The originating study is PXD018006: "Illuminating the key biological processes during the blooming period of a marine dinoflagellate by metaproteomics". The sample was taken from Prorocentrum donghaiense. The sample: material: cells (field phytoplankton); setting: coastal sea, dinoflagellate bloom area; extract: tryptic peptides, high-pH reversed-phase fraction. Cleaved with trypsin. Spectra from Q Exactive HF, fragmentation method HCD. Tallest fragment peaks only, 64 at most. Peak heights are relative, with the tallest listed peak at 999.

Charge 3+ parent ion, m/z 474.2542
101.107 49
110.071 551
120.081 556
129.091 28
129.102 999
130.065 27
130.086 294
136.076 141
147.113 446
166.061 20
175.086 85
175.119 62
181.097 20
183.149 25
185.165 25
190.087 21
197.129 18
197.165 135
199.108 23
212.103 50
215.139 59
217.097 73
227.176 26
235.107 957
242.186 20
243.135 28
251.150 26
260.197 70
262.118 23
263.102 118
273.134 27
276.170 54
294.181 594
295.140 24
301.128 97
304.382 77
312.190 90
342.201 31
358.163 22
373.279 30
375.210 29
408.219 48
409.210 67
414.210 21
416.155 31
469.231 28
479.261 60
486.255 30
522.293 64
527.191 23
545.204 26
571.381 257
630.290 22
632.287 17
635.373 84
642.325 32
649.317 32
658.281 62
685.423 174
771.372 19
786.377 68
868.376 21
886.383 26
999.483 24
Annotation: 147.113 is y1 +K; 294.181 is y2 +F; 409.210 is y3 +D; 522.293 is y4 +L; 635.373 is y5 +L; 242.186 is b2 +KI; 486.255 is b4 +ED; 649.317 is b5 +Y; 786.377 is b6 +H; 129.102 is y1-H2O; 130.086 is y1-NH3; 276.170 is y2-H2O; 469.231 is b4-NH3; 632.287 is b5-NH3; 101.107 is a1; 215.139 is int. IE-CO; 227.176 is int. LL; 235.107 is int. DF-CO; 243.135 is int. IE; 251.150 is int. HL; 263.102 is int. DF; 273.134 is int. YH-CO; 301.128 is int. YH; 342.201 is int. LLD; 358.163 is int. IED; 414.210 is int. YHL; 416.155 is int. DYH; 479.261 is int. HLLD; 110.071 is immonium H; 120.081 is immonium F; 136.076 is immonium Y
Candidate: KIEDYHLLDFK
Est. probability: 99%
Modifications: none
Molecular formula: C67H101N15O19
Calculated mass: 1419.7398 Da
Mass error: +0.7 ppm
Matched intensity: 77%
Bonds covered: 8 of 10
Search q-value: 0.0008